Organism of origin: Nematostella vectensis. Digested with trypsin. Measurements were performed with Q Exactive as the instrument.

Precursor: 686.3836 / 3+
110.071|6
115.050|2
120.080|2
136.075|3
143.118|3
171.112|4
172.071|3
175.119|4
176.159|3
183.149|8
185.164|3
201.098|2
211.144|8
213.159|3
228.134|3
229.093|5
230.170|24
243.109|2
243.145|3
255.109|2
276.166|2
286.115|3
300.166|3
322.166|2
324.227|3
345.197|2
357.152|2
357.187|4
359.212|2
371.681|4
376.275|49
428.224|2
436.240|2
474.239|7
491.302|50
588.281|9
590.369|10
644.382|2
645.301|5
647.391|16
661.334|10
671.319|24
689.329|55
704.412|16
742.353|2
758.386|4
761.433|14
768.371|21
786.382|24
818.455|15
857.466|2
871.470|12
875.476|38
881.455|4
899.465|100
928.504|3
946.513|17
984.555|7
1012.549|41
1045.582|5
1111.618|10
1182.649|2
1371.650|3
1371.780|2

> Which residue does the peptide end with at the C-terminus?
The residue is lysine (K).

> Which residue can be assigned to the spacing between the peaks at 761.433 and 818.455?
The distance between the peaks is 57.022, which fits the residue mass of glycine (G), 57.021.

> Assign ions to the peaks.
376.28: y1 +K[+229.1629] | 491.30: y2 +D | 590.37: y3 +V | 647.39: y4 +G | 704.41: y5 +G | 761.43: y6 +G | 818.46: y7 +G | 875.48: y8 +G | 946.51: y9 +A | 1045.58: y10 +V | 359.21: b1 +[+229.1629]-E | 474.24: b2 +D | 588.28: b3 +N | 689.33: b4 +T | 786.38: b5 +P | 899.47: b6 +L | 1012.55: b7 +I | 1111.62: b8 +V | 1182.65: b9 +A | 857.47: y8-H2O | 928.50: y9-H2O | 671.32: b4-H2O | 768.37: b5-H2O | 881.46: b6-H2O | 661.33: a4 | 758.39: a5 | 871.47: a6 | 984.56: a7 | 115.05: int(GG) | 143.12: int(VA-CO) | 171.11: int(VA) | 172.07: int(GGG) | 183.15: int(PL-CO) | 185.16: int(IV-CO) | 211.14: int(PL) | 213.16: int(IV) | 228.13: int(VAG) | 229.09: int(GGGG) | 243.11: int(AGGG) | 324.23: int(PLI) | 230.17: whole tag

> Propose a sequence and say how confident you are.
[+229.1629]-EDNTPLIVAGGGGGVDK[+229.1629], 0.99

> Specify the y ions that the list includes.
y1, y2, y3, y4, y5, y6, y7, y8, y9 and y10.

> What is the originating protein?
Uncharacterized protein (NEMVEDRAFT_v1g243682, A7S917), residues 363 to 379.

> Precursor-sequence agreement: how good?
Calculation gives m/z 686.3808, hence an error of +4.1 ppm.

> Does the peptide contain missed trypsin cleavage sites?
None.